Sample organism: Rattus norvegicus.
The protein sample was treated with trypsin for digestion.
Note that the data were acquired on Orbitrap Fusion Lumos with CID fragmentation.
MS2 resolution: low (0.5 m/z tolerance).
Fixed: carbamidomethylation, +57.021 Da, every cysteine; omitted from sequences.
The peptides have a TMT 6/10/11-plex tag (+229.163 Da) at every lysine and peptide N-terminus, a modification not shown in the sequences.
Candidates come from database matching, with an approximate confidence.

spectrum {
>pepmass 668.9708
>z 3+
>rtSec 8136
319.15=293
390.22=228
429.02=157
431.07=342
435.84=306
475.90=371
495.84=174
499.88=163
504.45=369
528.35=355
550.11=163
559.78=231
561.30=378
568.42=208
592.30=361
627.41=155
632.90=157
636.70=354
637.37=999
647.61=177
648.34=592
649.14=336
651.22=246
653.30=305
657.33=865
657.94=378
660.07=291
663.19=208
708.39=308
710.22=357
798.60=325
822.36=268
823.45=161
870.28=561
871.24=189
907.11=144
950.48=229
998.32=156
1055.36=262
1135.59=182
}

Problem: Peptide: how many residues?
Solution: Its length is 15 residues.

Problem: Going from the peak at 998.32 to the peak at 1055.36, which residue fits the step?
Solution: A difference of 57.04 is observed; it matches glycine (G), residue mass 57.02.

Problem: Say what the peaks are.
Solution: y3 319.15 | y4 390.22 | y5 550.11 | y6 710.22 | y7 870.28 | y7++ 435.84 | y8 998.32 | y8++ 499.88 | y9 1055.36 | y9++ 528.35 | y10++ 592.30 | b3 561.30 | b4 708.39 | b5 822.36 | b6 950.48 | b7++ 504.45 | b8 1135.59 | b8++ 568.42 | b9++ 648.34 | b14-H2O++ 907.11 | b8-H2O++ or b8-NH3++ 559.78 | precursor-H2O+++ 663.19 | b5 isotope 823.45 | y7 isotope 871.24

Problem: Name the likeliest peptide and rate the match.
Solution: ALFFNQGQCCCAGSR
Confidence: 99%

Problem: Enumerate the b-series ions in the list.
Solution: b3, b4, b5, b6, b7, b8 and b9.

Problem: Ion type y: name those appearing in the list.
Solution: y3, y4, y5, y6, y7, y8, y9 and y10.

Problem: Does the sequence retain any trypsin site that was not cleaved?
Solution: Missed cleavages: none.

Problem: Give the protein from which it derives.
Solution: Aldehyde dehydrogenase, mitochondrial (Aldh2, P11884), residues 312 to 326.